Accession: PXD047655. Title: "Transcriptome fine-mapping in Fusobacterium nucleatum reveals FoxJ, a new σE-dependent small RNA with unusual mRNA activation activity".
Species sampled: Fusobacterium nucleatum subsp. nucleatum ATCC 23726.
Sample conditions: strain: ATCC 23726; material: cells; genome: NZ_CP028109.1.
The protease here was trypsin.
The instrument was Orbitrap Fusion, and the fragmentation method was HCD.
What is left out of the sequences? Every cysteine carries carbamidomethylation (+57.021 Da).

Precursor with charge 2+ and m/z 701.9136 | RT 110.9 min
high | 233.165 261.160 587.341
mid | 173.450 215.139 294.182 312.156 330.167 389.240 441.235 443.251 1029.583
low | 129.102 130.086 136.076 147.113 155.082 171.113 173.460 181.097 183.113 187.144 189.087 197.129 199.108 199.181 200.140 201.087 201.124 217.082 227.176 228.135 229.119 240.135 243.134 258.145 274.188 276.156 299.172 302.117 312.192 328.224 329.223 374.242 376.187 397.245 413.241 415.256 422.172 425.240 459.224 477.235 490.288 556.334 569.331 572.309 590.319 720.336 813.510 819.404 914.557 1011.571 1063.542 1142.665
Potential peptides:
1) IFIDTLIPTIEK (confidence 0.99)
Modified residues: none | Molecular formula: C67H111N13O19 | Theoretical neutral mass: 1401.8119 Da | Precursor error: +0.5 ppm | Matched intensity: 83% | Bond coverage: 9 of 11 | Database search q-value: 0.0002 | Protein match: Mannosyl-glycoprotein endo-beta-N-acetylglucosaminidase (HMPREF0397_1284, D5RDJ9) | Location: 51-62 | Stretches of unproven order: I1-F2
Fragment annotation:
587.34 y(5)
233.17 a(2)
261.16 b(2)
312.16 int. IDT-H2O
330.17 int. IDT
441.24 int. PTIE
443.25 int. IDTL
1029.58 y(9)
389.24 y(3)
294.18 int. IPT-H2O
215.14 int. TL
312.19 int. IPT
276.16 y(2)
147.11 y(1)
914.56 y(8)
129.10 y(1)-H2O
199.11 int. PT
569.33 y(5)-H2O
1142.67 y(10)
229.12 int. ID
258.15 y(2)-H2O
181.10 int. PT-H2O
227.18 int. LI
243.13 int. IE
201.12 int. ID-CO
376.19 int. FID
217.08 int. DT
199.18 int. LI-CO
490.29 y(4)
813.51 y(7)
477.24 int. FIDT
130.09 y(1)-NH3
197.13 int. TL-H2O
374.24 b(3)
187.14 int. TL-CO
189.09 int. DT-CO
590.32 b(5)
171.11 int. PT-CO
1011.57 y(9)-H2O
328.22 int. TLI
572.31 b(5)-H2O